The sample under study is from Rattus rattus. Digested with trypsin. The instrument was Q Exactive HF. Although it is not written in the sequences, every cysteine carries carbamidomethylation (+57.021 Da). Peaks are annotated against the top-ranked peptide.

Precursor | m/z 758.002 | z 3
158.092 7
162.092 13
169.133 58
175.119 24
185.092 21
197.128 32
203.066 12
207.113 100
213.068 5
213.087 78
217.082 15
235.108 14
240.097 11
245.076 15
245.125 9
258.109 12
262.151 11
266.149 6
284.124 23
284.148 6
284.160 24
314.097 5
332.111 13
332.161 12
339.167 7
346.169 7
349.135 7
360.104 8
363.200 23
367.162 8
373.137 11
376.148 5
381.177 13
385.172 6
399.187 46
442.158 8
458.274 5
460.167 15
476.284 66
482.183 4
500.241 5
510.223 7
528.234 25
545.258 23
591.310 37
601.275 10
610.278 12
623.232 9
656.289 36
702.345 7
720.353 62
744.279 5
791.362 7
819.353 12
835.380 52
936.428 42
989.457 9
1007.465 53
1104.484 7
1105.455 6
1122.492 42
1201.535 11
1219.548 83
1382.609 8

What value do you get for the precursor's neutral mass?
Mass (neutral) 2270.984 Da, computed as (m/z − 1.00728) × 3.

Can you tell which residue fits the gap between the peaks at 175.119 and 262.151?
It works out to 87.032, which fits serine (S) (residue mass 87.032).

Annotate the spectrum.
{"a2+": 207.113, "y11+": 1219.548, "int. PD": 213.087, "y4+": 476.284, "y6+": 720.353, "int. PV-CO": 169.133, "y9+": 1007.465, "y7+": 835.380, "int. PVSD": 399.187, "y8+": 936.428, "y10+": 1122.492, "y5+": 591.310, "int. PVSDEQ": 656.289, "int. PV": 197.128, "int. PVSDE": 528.234, "y1+": 175.119, "int. PVS": 284.160, "int. PDA": 284.124, "y3+": 363.200, "int. PD-CO": 185.092, "int. TD": 217.082, "int. DE": 245.076, "int. SDEQ": 460.167, "b2+": 235.108, "int. SDE": 332.111, "b3+": 332.161, "int. EQ": 258.109, "y11++": 610.278, "int. SD": 203.066, "y11-H2O+": 1201.535, "int. EQ-H2O": 240.097, "int. DEQ": 373.137, "y2+": 262.151, "y11-H2O++": 601.275, "y2-NH3+": 245.125, "y9-H2O+": 989.457, "y12+": 1382.609, "int. DED": 360.104, "y10-H2O+": 1104.484, "y1-NH3+": 158.092, "y6-H2O+": 702.345, "y3-NH3+": 346.169, "int. PVS-H2O": 266.149, "int. PDAT": 385.172, "int. YPD": 376.148, "int. SDE-H2O": 314.097, "y4-H2O+": 458.274}

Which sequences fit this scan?
* SFPVSDEQYPDATDEDLTSR, probability 99%

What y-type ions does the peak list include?
y1, y2, y3, y4, y5, y6, y7, y8, y9, y10, y11 and y12.

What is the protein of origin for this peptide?
Osteopontin (Spp1, P08721, Rattus norvegicus), residues 158 to 177.